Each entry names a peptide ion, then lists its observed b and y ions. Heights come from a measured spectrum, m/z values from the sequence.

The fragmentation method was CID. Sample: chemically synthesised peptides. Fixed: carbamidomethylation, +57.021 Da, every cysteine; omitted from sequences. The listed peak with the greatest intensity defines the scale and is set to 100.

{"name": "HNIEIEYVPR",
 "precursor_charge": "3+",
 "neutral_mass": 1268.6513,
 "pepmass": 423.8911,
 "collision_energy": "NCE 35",
 "ms2": {"175.119": [4, "y1"],"183.100": [1, "b3^2"],"186.124": [3, "y3^2"],"247.622": [3, "b4^2"],"252.109": [1, "b2"],"267.655": [33, "y4^2"],"272.172": [44, "y2"],"304.164": [24, "b5^2"],"332.177": [14, "y5^2"],"365.193": [4, "b3"],"368.685": [83, "b6^2"],"371.240": [32, "y3"],"388.719": [17, "y6^2"],"450.217": [31, "b7^2"],"453.240": [1, "y7^2"],"494.236": [54, "b4"],"499.751": [17, "b8^2"],"534.303": [100, "y4"],"607.320": [44, "b5"],"663.346": [20, "y5"],"736.362": [29, "b6"],"776.430": [2, "y6"],"899.426": [4, "b7"],"998.494": [1, "b8"]}}

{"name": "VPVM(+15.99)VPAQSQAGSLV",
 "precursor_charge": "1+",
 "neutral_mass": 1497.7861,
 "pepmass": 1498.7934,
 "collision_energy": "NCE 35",
 "ms2": {"443.232": [4, "b4"],"446.261": [1, "y5"],"542.301": [6, "b5"],"574.320": [1, "y6"],"639.353": [1, "b6"],"661.352": [3, "y7"],"710.391": [6, "b7"],"789.410": [4, "y8"],"838.449": [18, "b8"],"860.447": [1, "y9"],"925.481": [7, "b9"],"957.500": [100, "y10"],"1053.540": [15, "b10"],"1056.568": [15, "y11"],"1124.577": [18, "b11"],"1181.598": [8, "b12"],"1203.604": [8, "y12"],"1268.630": [11, "b13"],"1302.672": [2, "y13"],"1381.714": [51, "b14"],"1399.725": [10, "y14"]}}

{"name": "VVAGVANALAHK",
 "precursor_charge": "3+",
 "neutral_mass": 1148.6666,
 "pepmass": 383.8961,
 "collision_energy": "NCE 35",
 "ms2": {"142.589": [1, "y2^2"],"147.113": [1, "y1"],"199.144": [9, "b2"],"234.650": [1, "y4^2"],"270.169": [1, "y5^2"],"270.181": [1, "b3"],"284.172": [1, "y2"],"327.190": [1, "y6^2"],"327.203": [1, "b4"],"355.209": [1, "y3"],"362.709": [1, "y7^2"],"412.243": [1, "y8^2"],"426.271": [1, "b5"],"440.754": [5, "y9^2"],"468.293": [1, "y4"],"476.272": [100, "y10^2"],"497.308": [1, "b6"],"502.288": [1, "b11^2"],"525.806": [9, "y11^2"],"539.330": [1, "y5"],"611.351": [1, "b7"],"653.373": [1, "y6"],"682.388": [1, "b8"],"724.410": [1, "y7"],"795.472": [1, "b9"],"823.478": [1, "y8"],"866.509": [1, "b10"],"880.500": [1, "y9"],"951.537": [1, "y10"]}}

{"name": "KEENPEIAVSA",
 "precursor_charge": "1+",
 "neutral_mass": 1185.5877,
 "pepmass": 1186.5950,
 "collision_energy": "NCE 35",
 "ms2": {"387.187": [1, "b3"],"460.277": [1, "y5"],"501.230": [4, "b4"],"589.319": [1, "y6"],"598.283": [2, "b5"],"686.372": [6, "y7"],"727.326": [9, "b6"],"800.415": [1, "y8"],"840.410": [45, "b7"],"911.447": [31, "b8"],"929.457": [1, "y9"],"1010.515": [100, "b9"],"1058.500": [1, "y10"],"1097.547": [28, "b10"]}}

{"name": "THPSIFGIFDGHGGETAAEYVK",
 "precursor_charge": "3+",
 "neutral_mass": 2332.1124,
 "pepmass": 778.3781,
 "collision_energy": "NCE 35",
 "ms2": {"239.114": [5, "b2"],"246.181": [1, "y2"],"268.645": [1, "b5^2"],"336.167": [1, "b3"],"342.179": [1, "b6^2"],"391.208": [1, "y7^2"],"409.245": [1, "y3"],"423.199": [1, "b4"],"427.232": [1, "b8^2"],"484.240": [1, "y9^2"],"536.283": [1, "b5"],"538.287": [1, "y4"],"558.280": [1, "b10^2"],"581.280": [1, "y11^2"],"586.790": [1, "b11^2"],"609.324": [1, "y5"],"609.791": [1, "y12^2"],"655.320": [2, "b12^2"],"667.305": [1, "y13^2"],"683.351": [1, "b6"],"740.373": [1, "b7"],"740.839": [1, "y14^2"],"781.409": [1, "y7"],"797.381": [1, "y15^2"],"825.892": [2, "y16^2"],"827.386": [1, "b16^2"],"853.457": [1, "b8"],"862.905": [1, "b17^2"],"898.424": [1, "b18^2"],"899.426": [3, "y17^2"],"910.452": [1, "y8"],"955.968": [1, "y18^2"],"962.945": [2, "b19^2"],"967.473": [1, "y9"],"999.484": [3, "y19^2"],"1000.525": [1, "b9"],"1024.495": [2, "y10"],"1044.477": [1, "b20^2"],"1048.010": [100, "y20^2"],"1094.011": [1, "b21^2"],"1115.552": [1, "b10"],"1116.540": [1, "y21^2"],"1161.553": [1, "y11"],"1172.573": [1, "b11"],"1218.575": [1, "y12"],"1333.602": [1, "y13"],"1366.654": [1, "b13"],"1423.675": [1, "b14"],"1480.670": [1, "y14"],"1552.718": [1, "b15"],"1593.754": [1, "y15"],"1650.776": [1, "y16"],"1653.766": [1, "b16"],"1724.803": [1, "b17"]}}

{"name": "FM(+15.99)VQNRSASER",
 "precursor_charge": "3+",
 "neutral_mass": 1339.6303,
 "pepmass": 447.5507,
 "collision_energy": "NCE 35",
 "ms2": {"175.119": [1, "y1"],"196.100": [1, "y3^2"],"275.135": [1, "y5^2"],"295.111": [10, "b2"],"304.162": [1, "y2"],"353.186": [1, "y6^2"],"391.194": [2, "y3"],"394.180": [2, "b3"],"396.695": [3, "b6^2"],"410.207": [6, "y7^2"],"440.211": [1, "b7^2"],"462.231": [1, "y4"],"474.236": [19, "y8^2"],"522.238": [1, "b4"],"523.771": [100, "y9^2"],"549.263": [2, "y5"],"583.767": [1, "b10^2"],"597.288": [17, "y10^2"],"636.281": [1, "b5"],"705.364": [1, "y6"],"792.382": [1, "b6"],"819.407": [1, "y7"],"879.414": [1, "b7"],"950.451": [1, "b8"],"1037.483": [1, "b9"]}}

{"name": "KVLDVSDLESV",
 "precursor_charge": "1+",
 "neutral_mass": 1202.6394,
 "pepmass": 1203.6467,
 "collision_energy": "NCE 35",
 "ms2": {"341.255": [1, "b3"],"447.245": [1, "y4"],"456.282": [9, "b4"],"555.350": [19, "b5"],"562.272": [1, "y5"],"642.382": [10, "b6"],"649.304": [1, "y6"],"748.372": [3, "y7"],"757.409": [40, "b7"],"863.399": [1, "y8"],"870.493": [47, "b8"],"976.483": [3, "y9"],"999.536": [100, "b9"],"1075.552": [1, "y10"],"1086.568": [48, "b10"]}}

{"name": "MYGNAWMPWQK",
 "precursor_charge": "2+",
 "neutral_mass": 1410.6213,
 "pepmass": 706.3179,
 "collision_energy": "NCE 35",
 "ms2": {"275.171": [3, "y2"],"295.111": [8, "b2"],"345.176": [1, "y5^2"],"352.133": [2, "b3"],"438.215": [2, "y6^2"],"461.251": [11, "y3"],"466.175": [6, "b4"],"537.213": [12, "b5"],"558.303": [94, "y4"],"559.266": [72, "y9^2"],"640.798": [15, "y10^2"],"689.344": [100, "y5"],"723.292": [8, "b6"],"854.332": [14, "b7"],"875.423": [28, "y6"],"946.460": [10, "y7"],"951.385": [5, "b8"],"1060.503": [2, "y8"],"1117.525": [9, "y9"],"1137.464": [14, "b9"],"1265.523": [2, "b10"],"1280.588": [1, "y10"]}}

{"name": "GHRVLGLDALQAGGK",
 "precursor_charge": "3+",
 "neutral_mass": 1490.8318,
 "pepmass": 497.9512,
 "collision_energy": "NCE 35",
 "ms2": {"147.113": [2, "y1"],"176.098": [1, "b3^2"],"195.088": [3, "b2"],"204.134": [2, "y2"],"261.156": [6, "y3"],"282.174": [11, "b5^2"],"287.171": [6, "y6^2"],"310.685": [9, "b6^2"],"322.690": [3, "y7^2"],"332.193": [15, "y4"],"351.189": [3, "b3"],"367.227": [39, "b7^2"],"380.203": [5, "y8^2"],"424.741": [66, "b8^2"],"436.745": [6, "y9^2"],"450.257": [9, "b4"],"460.251": [100, "y5"],"460.259": [100, "b9^2"],"465.256": [4, "y10^2"],"516.801": [34, "b10^2"],"521.798": [2, "y11^2"],"563.341": [9, "b5"],"571.332": [2, "y12^2"],"573.336": [39, "y6"],"580.830": [16, "b11^2"],"616.349": [19, "b12^2"],"620.363": [10, "b6"],"644.373": [37, "y7"],"649.383": [27, "y13^2"],"673.370": [8, "b14^2"],"733.447": [15, "b7"],"759.400": [37, "y8"],"848.474": [6, "b8"],"872.484": [1, "y9"],"919.511": [7, "b9"],"929.505": [9, "y10"],"1032.595": [1, "b10"],"1042.589": [1, "y11"],"1160.653": [1, "b11"]}}

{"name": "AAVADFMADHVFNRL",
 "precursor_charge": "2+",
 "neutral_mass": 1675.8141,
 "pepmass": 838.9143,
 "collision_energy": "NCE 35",
 "ms2": {"242.150": [2, "b3"],"288.203": [5, "y2"],"313.187": [3, "b4"],"402.246": [16, "y3"],"428.214": [8, "b5"],"450.738": [1, "y7^2"],"486.257": [5, "y8^2"],"515.227": [3, "b10^2"],"549.314": [79, "y4"],"551.777": [4, "y9^2"],"575.282": [11, "b6"],"625.311": [41, "y10^2"],"638.295": [2, "b12^2"],"648.383": [43, "y5"],"682.824": [18, "y11^2"],"695.316": [4, "b13^2"],"706.323": [17, "b7"],"718.343": [64, "y12^2"],"767.877": [41, "y13^2"],"773.367": [90, "b14^2"],"777.360": [12, "b8"],"785.442": [100, "y6"],"803.396": [13, "y14^2"],"892.387": [14, "b9"],"900.469": [54, "y7"],"971.506": [87, "y8"],"1029.446": [35, "b10"],"1102.546": [62, "y9"],"1128.514": [56, "b11"],"1249.615": [42, "y10"],"1275.583": [20, "b12"],"1364.642": [26, "y11"],"1389.626": [8, "b13"],"1435.679": [14, "y12"],"1534.747": [2, "y13"]}}